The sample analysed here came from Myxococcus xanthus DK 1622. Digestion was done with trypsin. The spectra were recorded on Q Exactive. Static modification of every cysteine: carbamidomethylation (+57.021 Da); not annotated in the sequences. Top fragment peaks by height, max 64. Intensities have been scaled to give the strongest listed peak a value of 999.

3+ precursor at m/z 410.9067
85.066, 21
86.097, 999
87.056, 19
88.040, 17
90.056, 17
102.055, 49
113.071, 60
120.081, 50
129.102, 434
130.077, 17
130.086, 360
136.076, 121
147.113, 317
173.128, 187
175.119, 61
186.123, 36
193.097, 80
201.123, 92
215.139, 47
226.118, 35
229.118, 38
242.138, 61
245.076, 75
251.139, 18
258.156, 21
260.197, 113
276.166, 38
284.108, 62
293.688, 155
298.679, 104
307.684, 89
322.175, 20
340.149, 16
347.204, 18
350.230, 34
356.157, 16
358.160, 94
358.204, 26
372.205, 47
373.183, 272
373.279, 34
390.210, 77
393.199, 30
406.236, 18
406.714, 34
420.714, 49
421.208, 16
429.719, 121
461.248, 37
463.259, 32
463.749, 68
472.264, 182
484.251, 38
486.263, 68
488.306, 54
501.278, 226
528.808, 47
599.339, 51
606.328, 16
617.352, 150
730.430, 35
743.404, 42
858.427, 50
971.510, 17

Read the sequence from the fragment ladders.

Precursor: m/z 410.9067; charge: 3+; neutral mass: 1229.698 Da.

y series from the C-terminal end, starting value H2O + H+ (19.018):
y1 147.113: +128.095 = K
y2 260.197: +113.084 = L/I
y3 373.279: +113.082 = L/I
y4 488.306: +115.027 = D
y5 617.352: +129.046 = E
y6 730.430: +113.078 = L/I
Whole peptide (MH+) minus the last y ion: 500.28 = a gap that this step does not resolve

With a proton (1.007) as the starting point, the b ladder from the N-terminus reads:
b2 258.156: +257.149 = a mass that would fit E + K, or R + T
b3 373.183: +115.027 = D
b4 501.278: +128.095 = K
b6 743.404: +242.126 = a mass that would fit E + L/I, or K + N
b7 858.427: +115.023 = D
b8 971.510: +113.083 = L/I
From the last b ion to the whole peptide (MH+, less water): 241.18 = a mass that would fit K + L/I

That gives {257.149}DKLEDLLK; these steps do not settle the rest. L is written for L/I.

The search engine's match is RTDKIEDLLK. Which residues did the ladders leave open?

The gap of 257.149 is RT, calculated 257.149.
Whole peptide: calculated 1229.698 Da, measured 1229.698.

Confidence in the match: very strong
What each peak is:
ion	m/z
Imm-L/I	86.10
Imm-D	88.04
Imm-E	102.06
y(1)-H2O	129.10
y(1)-NH3	130.09
y(1)	147.11
internal DL-CO	201.12
internal DL	229.12
b(4)-H2O²⁺	242.14
internal ED	245.08
b(4)²⁺	251.14
b(2)	258.16
y(2)	260.20
b(5)-H2O²⁺	298.68
b(5)²⁺	307.68
internal IED-H2O	340.15
b(3)-NH3	356.16
internal IED	358.16
b(6)²⁺	372.21
b(3)	373.18
y(3)	373.28
b(7)-H2O²⁺	420.71
b(7)-NH3²⁺	421.21
b(7)²⁺	429.72
b(4)-NH3	484.25
b(8)²⁺	486.26
y(4)	488.31
b(4)	501.28
y(5)-H2O	599.34
y(5)	617.35
y(6)	730.43
b(6)	743.40
b(7)	858.43
b(8)	971.51